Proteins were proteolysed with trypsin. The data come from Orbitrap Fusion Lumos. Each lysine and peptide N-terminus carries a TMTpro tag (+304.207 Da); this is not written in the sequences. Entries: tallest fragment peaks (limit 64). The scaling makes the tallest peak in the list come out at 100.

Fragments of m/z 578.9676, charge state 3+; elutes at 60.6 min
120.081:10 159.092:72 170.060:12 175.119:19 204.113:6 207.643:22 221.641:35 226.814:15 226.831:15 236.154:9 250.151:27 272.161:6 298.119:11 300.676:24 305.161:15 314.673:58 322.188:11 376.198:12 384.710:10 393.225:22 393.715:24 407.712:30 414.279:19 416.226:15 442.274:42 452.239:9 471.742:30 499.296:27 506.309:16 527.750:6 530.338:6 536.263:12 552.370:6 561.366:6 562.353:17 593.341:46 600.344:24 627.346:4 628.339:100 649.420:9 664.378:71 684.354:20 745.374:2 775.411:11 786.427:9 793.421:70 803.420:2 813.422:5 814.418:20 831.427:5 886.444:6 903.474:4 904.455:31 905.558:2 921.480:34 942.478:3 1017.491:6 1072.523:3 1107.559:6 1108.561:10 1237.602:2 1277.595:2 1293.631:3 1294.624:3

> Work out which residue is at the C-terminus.
Arginine, i.e. R.

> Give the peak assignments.
y1 175.119, y2 322.188, y3 393.225, y4 506.309, y5 593.341, y6 664.378, y7 793.421, y8 921.480, y9 1107.559, y11 1293.631, b1 442.274, b1++ 221.641, b2 499.296, b2++ 250.151, b3 628.339, b3++ 314.673, b4 814.418, b4++ 407.712, b5 942.478, b5++ 471.742, b6++ 536.263, y2-NH3 305.161, y3-NH3 376.198, y7-H2O 775.411, y8-H2O 903.474, y8-NH3 904.455, y8-H2O++ 452.239, b6-NH3++ 527.750, a1 414.279, a3 600.344, a4 786.427, int. ASL 272.161, immonium F 120.081, immonium W 159.092, y11 iso1 1294.624

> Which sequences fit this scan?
{"HGEWQEASLAFR": 0.99}

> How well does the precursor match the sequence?
Referenced to the computed m/z of 578.9676, the error is 0.0 ppm.